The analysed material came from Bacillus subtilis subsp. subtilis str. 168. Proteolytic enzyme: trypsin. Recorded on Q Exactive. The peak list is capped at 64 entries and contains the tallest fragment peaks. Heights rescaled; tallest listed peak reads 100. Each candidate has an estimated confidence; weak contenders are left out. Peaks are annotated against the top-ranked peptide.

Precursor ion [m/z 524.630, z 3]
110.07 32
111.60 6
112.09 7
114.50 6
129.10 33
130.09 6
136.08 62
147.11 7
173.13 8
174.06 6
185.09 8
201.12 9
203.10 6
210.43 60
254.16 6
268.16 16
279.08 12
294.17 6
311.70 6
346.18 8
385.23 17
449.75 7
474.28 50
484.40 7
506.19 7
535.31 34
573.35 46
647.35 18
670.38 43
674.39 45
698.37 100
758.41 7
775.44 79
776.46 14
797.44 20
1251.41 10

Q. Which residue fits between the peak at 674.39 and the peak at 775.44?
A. The gap equals 101.05 and corresponds to threonine (T), which has a residue mass of 101.05.

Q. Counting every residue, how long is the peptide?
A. Number of residues: 13.

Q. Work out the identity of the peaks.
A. y1 147.11, y4 474.28, y5 573.35, y6 674.39, y7 775.44, b2 294.17, b4 535.31, b4^2+ 268.16, b5 698.37, b6 797.44, b7^2+ 449.75, y1-18 129.10, y1-17 130.09, y7-17 758.41, a5 670.38, int(VT-28) 173.13, int(TT-18) 185.09, int(VT) 201.12, int(TT) 203.10, immonium H 110.07, immonium R-17 112.09, immonium Y 136.08

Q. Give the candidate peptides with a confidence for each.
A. HRLQYVTTVNGRK
Confidence: 0.99
Next best: none

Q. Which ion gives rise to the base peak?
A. You are looking at b5 at m/z 698.37, which corresponds to the first 5 residues (HRLQY), charge 1+.

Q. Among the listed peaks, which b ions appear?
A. b2, b4, b5, b6 and b7.

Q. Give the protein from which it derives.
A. UDP-N-acetylmuramoylalanine--D-glutamate ligase (murD, Q03522), residues 314 to 326.